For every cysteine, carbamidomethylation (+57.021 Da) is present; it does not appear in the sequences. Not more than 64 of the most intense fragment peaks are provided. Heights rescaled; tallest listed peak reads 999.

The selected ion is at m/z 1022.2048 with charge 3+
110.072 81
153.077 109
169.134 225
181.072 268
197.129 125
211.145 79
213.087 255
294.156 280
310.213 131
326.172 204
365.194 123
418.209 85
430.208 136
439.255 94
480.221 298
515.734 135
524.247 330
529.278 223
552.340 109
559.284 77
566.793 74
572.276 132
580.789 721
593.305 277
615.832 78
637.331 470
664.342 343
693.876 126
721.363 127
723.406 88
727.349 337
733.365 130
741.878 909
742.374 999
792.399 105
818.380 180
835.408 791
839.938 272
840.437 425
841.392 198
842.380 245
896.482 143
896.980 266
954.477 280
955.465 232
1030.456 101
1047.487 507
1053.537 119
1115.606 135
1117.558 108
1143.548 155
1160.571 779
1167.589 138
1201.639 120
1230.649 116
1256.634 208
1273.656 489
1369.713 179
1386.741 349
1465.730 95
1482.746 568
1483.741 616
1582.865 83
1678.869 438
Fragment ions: y8 (727.349), y9 +N (841.392), y10 +I (954.477), y11 +V (1053.537), y12 +N (1167.589), y15 +PAF (1482.746), y15 2+ (741.878), y17 +PV (1678.869), y17 2+ (839.938), y18 2+ +L (896.482), y22 2+ (1115.606), b1 +[Carbamyl]-H (181.072), b2 +I (294.156), b3 +A (365.194), b4 +D (480.221), b5 +L (593.305), b6 +A (664.342), b7 +G (721.363), b8 +N (835.408), b8 2+ (418.209), b10 +PD (1047.487), b10 2+ (524.247), b11 +L (1160.571), b11 2+ (580.789), b12 +I (1273.656), b12 2+ (637.331), b13 +L (1386.741), b13 2+ (693.876), b15 +PV (1582.865), y15-NH3 (1465.730), y15-NH3 2+ (733.365), b8-NH3 (818.380), b10-NH3 (1030.456), b10-NH3 2+ (515.734), b11-NH3 (1143.548), b11-NH3 2+ (572.276), b12-NH3 (1256.634), b13-NH3 (1369.713), a1 (153.077), int(PV-CO) (169.134), int(PV) (197.129), int(LP) (211.145), int(PD) (213.087), int(LPV) (310.213), int(PDL) (326.172), int(PAFN) (430.208), int(PDLI) (439.255), int(PAFNV) (529.278), int(PDLIL) (552.340), H immonium (110.072), y15 2+ iso1 (742.374), y17 2+ iso1 (840.437), y18 2+ iso1 (896.980), y15 iso1 (1483.741)
Sequence: [Carbamyl]-HIADLAGNPDLILPVPAFNVINGGSHAGNK
ID confidence: firm
Modified residues: carbamylation on the N-terminus | Precursor error: +1.2 ppm | Share of listed intensity explained: 93% | Bonds covered: 18 of 29 | Protein: Beta-enolase (ENO3, P13929) | Position in protein: 133-162

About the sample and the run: Sample: Homo sapiens. Experimental condition: clinical group: histologically normal; time: adult; material: esophagus; extract: basic reversed-phase peptide fractionation; method: basic reversed-phase fractionation, LTQ Orbitrap Velos; fraction: 01. The protease used was trypsin. Spectra were acquired by HCD fragmentation.